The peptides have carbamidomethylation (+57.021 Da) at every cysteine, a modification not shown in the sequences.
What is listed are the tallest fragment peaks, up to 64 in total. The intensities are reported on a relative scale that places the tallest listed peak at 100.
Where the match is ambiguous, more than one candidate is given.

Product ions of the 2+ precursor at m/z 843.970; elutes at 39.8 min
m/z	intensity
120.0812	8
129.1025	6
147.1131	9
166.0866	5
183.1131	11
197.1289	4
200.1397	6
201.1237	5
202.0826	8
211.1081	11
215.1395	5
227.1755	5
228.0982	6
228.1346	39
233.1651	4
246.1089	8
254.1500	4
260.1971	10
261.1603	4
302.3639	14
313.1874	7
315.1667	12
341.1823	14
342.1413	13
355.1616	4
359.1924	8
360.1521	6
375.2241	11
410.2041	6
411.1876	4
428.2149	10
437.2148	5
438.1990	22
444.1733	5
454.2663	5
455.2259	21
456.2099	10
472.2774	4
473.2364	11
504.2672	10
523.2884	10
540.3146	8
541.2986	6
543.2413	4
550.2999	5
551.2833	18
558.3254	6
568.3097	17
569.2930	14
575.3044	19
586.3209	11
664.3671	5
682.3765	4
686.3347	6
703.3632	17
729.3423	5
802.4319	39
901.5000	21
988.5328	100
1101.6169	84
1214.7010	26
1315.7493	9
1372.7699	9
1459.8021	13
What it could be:
#1 LNSGTIISVVQAEDLK, probability 98%
Calculated mass: 1685.9200 Da; Bonds covered: 14 of 15; Protein's organism: Legionella pneumophila; Precursor neutral mass: 1685.925 Da; Order not shown by the fragments: L1-N2
Interpreted peaks:
129.1025	y1-H2O+
147.1131	y1+
183.1131	IS-H2O internal
197.1289	TI-H2O internal
200.1397	a2+
201.1237	IS internal
202.0826	NS internal
211.1081	b2-NH3+
215.1395	TI internal
227.1755	II internal
228.0982	SGT-H2O internal
228.1346	b2+
246.1089	SGT internal
260.1971	y2+
315.1667	b3+
355.1616	b4-NH3+
359.1924	SGTI internal
360.1521	NSGT internal
375.2241	y3+
428.2149	VQAE internal
444.1733	QAED internal
455.2259	b5-H2O+
456.2099	b5-NH3+
473.2364	b5+
504.2672	y4+
558.3254	a6+
568.3097	b6-H2O+
569.2930	b6-NH3+
575.3044	y5+
586.3209	b6+
682.3765	b7-NH3+
686.3347	y6-NH3+
703.3632	y6+
802.4319	y7+
901.5000	y8+
988.5328	y9+
1101.6169	y10+
1214.7010	y11+
1315.7493	y12+
1372.7699	y13+
1459.8021	y14+

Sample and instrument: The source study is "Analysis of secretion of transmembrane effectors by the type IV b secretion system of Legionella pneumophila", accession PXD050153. Biological source: Legionella pneumophila. The protease used was trypsin. Fragment spectra were generated by HCD and measured on Q Exactive.